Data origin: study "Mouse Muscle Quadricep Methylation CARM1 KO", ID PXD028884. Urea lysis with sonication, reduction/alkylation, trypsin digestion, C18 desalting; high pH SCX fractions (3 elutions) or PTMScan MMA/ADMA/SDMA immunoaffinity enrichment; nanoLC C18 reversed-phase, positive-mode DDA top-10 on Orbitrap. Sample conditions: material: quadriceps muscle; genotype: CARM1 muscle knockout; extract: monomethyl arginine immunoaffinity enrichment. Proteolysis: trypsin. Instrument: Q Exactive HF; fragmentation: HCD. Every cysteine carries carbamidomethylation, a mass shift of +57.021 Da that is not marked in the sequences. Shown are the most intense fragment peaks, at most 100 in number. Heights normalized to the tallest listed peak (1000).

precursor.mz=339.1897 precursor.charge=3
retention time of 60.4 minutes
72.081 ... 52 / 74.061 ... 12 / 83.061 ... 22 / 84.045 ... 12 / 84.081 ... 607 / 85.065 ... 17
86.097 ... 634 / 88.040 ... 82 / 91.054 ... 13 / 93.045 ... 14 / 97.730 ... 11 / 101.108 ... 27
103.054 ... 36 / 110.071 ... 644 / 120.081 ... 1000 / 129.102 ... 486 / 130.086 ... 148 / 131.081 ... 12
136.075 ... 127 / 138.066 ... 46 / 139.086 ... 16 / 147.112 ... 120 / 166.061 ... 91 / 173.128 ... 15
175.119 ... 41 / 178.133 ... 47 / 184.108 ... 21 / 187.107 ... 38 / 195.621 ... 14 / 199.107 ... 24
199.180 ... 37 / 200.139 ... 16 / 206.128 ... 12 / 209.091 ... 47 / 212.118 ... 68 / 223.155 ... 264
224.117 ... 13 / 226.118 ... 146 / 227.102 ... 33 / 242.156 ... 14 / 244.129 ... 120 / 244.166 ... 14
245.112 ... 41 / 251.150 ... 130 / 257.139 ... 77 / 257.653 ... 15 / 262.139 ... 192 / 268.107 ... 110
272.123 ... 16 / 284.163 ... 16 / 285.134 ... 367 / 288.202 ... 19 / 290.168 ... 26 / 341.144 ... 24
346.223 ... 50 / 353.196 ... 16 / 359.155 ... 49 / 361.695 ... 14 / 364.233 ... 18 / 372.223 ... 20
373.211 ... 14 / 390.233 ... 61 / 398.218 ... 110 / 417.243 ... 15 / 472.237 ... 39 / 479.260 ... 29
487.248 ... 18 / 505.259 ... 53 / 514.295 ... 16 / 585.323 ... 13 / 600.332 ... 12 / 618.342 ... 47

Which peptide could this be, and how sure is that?
FHILDKDK, 99%

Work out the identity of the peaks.
| m/z | ion |
|---|---|
| 120.081 | F immonium |
| 110.071 | H immonium |
| 86.097 | L/I immonium |
| 84.081 | K-NH3 immonium |
| 129.102 | y1-H2O |
| 285.134 | b2 |
| 223.155 | internal-HI-CO |
| 262.139 | y2 |
| 130.086 | y1-NH3 |
| 251.150 | internal-HI |
| 244.129 | y2-H2O |
| 147.112 | y1 |
| 398.218 | b3 |
| 88.040 | D immonium |
| 257.139 | a2 |
| 390.233 | y3 |
| 505.259 | y4 |
| 359.155 | internal-DKD |
| 618.342 | y5 |
| 245.112 | y2-NH3 |
| 472.237 | internal-LDKD |
| 187.107 | y3-NH3 2+ |
| 479.260 | internal-HILD |
| 101.108 | K immonium |
| 290.168 | y7 3+ |
| 372.223 | y3-H2O |
| 364.233 | internal-HIL |
| 487.248 | y4-H2O |
| 195.621 | y3 2+ |
| 373.211 | y3-NH3 |
| 74.061 | y1 2+ |
| 600.332 | y5-H2O |